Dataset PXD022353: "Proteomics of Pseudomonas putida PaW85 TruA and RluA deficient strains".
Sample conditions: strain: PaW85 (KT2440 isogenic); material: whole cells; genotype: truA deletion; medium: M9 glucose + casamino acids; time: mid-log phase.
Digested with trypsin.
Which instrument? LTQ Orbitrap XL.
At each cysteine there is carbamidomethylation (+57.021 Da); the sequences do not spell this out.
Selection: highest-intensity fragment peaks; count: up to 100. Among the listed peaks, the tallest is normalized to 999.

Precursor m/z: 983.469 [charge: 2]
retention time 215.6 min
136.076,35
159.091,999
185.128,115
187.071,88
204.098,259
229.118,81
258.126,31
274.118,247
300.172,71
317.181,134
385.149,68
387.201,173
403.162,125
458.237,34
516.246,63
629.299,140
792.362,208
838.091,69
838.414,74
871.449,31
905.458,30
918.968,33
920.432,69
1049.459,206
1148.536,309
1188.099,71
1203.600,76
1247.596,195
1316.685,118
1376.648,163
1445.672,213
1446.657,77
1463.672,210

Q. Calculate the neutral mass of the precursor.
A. That works out to 1964.923 Da: (m/z − 1.00728) × 2.

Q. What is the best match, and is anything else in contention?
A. AWKNEYGAEVVESWLAN (almost certain)

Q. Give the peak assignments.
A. immonium Y at 136.076 | immonium W at 159.091 | internal-LA at 185.128 | y2-NH3 at 187.071 | y2 at 204.098 | internal-EV at 229.118 | b2 at 258.126 | internal-SW at 274.118 | internal-WL at 300.172 | y3 at 317.181 | internal-ESW-H2O at 385.149 | internal-SWL at 387.201 | internal-ESW at 403.162 | internal-SWLA at 458.237 | internal-ESWL at 516.246 | b5 at 629.299 | b6 at 792.362 | b8 at 920.432 | b9 at 1049.459 | b10 at 1148.536 | b11 at 1247.596 | b12 at 1376.648 | b13-H2O at 1445.672 | b13-NH3 at 1446.657 | b13 at 1463.672